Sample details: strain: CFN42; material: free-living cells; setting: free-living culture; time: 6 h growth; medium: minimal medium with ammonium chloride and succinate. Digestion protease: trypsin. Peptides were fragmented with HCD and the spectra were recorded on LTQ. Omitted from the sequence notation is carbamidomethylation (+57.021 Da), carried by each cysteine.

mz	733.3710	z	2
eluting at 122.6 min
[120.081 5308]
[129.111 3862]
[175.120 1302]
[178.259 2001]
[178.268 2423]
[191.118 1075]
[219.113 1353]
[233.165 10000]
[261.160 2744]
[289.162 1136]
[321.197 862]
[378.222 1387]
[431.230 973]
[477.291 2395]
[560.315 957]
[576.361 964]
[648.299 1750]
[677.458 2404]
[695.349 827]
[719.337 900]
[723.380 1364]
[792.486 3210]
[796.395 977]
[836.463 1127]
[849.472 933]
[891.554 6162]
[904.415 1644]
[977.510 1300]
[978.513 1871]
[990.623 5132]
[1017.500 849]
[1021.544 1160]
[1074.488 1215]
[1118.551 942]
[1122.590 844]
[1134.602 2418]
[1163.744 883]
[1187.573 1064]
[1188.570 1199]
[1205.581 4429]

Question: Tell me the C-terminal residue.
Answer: Leucine or isoleucine, i.e. L/I.

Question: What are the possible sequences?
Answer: {"FISTINAAHTYDI": "99%"}

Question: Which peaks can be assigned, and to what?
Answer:
mz,ion
120.081,imm F
233.165,a2
261.160,b2
431.230,b4-H2O
648.299,y5
719.337,y6
904.415,y8
1017.500,y9
1118.551,y10
1187.573,y11-H2O
1188.570,y11-H2O iso1
1205.581,y11

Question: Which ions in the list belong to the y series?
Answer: y5, y6, y8, y9, y10 and y11.

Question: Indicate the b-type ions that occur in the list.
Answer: b2.